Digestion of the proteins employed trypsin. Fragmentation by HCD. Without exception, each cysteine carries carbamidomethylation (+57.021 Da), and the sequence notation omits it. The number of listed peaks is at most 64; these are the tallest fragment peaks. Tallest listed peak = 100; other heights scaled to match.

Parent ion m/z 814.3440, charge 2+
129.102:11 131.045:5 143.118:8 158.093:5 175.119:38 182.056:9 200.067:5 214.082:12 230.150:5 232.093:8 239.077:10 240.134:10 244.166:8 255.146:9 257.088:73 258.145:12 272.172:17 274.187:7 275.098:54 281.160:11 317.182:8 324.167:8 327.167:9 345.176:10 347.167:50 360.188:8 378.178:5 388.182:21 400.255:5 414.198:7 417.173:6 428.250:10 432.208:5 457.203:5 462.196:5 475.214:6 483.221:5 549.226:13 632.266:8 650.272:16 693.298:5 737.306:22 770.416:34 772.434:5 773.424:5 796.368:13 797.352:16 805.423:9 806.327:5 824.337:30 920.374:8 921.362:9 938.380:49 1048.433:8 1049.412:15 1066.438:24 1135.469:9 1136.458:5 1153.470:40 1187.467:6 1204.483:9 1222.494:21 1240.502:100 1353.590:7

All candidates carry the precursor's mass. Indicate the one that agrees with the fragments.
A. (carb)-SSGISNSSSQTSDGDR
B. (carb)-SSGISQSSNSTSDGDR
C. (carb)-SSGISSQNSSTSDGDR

(carb)-SSGISSQNSSTSDGDR, listed as C. Matched b and y fragment ions: 12 for A, 14 for B and 16 for C.

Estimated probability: 0.99
Ions assigned: [(1240.502, "y12"), (257.088, "b3-H2O"), (275.098, "b3"), (347.167, "y3"), (938.380, "y9"), (1153.470, "y11"), (175.119, "y1"), (824.337, "y8"), (1066.438, "y10"), (737.306, "y7"), (1222.494, "y12-H2O"), (388.182, "b4"), (650.272, "y6"), (1049.412, "y10-NH3"), (549.226, "y5"), (258.145, "int. SGI"), (240.134, "int. SGI-H2O"), (345.176, "int. SGIS"), (921.362, "y9-NH3"), (1135.469, "y11-H2O"), (920.374, "y9-H2O"), (632.266, "y6-H2O"), (1048.433, "y10-H2O"), (360.188, "a4"), (1353.590, "y13"), (417.173, "int. SSQN"), (475.214, "b5"), (806.327, "y8-H2O"), (462.196, "y4"), (200.067, "b2-H2O"), (158.093, "y1-NH3"), (457.203, "b5-H2O"), (131.045, "b1")]